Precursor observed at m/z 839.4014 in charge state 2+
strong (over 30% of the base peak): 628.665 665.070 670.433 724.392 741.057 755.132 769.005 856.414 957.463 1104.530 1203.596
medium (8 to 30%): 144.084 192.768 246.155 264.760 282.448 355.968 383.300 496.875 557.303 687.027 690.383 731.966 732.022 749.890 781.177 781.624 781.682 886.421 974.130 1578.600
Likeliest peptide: MPVM[Oxidation]VFTPSDVPDAR - 80% or M[Oxidation]PVMVFTPSDVPDAR - 10%
Precursor neutral mass: 1676.788 Da
Fragment annotation for the leading candidate:
ion	m/z
y2 +AR	246.155
y5 +VPD	557.303
y8 +PSD	856.414
y9 +T	957.463
y10 +F	1104.530
y11 +V	1203.596

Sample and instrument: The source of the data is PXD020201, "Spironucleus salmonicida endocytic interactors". The sample comes from Spironucleus salmonicida. Native anti-HA co-immunoprecipitation from wild-type and HA-CHC transgenic S. salmonicida trophozoites without cross-linking; SDS-PAGE, Instant blue staining, in-gel trypsin digestion; label-free LC-MS/MS on Orbitrap Fusion Lumos; Scaffold spectral-count filtering. Conditions of this sample: extract: native anti-HA co-immunoprecipitation eluate. Enzyme used for proteolysis: trypsin. Data were collected on Orbitrap Fusion Lumos.